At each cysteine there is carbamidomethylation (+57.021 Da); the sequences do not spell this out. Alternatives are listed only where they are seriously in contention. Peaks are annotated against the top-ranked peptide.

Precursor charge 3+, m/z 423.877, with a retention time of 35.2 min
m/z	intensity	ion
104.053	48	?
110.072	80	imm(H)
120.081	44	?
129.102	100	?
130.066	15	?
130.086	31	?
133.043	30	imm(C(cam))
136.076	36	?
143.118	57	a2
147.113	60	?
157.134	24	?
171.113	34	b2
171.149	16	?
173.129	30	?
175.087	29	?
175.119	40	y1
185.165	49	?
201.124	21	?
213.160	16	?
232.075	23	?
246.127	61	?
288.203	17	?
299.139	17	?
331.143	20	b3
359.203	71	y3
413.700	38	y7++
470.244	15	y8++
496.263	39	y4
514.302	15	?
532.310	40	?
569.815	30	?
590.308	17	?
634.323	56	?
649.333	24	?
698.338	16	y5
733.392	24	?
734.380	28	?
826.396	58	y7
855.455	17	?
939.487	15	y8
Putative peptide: VACIGAW(ox)HPSR [0.90]
Modifications: oxidation on W7
Molecular formula: C55H84N18O15S
Calculated mass: 1268.6084 Da
Share of listed intensity explained: 37%
Bond coverage: 7 of 10
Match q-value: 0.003
From protein: 60S ribosomal protein L3 (A0A7M7HF12)
Residues: 238-248

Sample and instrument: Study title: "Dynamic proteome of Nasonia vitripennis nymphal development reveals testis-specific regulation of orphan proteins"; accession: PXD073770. Species of origin: Nasonia vitripennis. Digestion was done with trypsin. The instrument used was Q Exactive HF.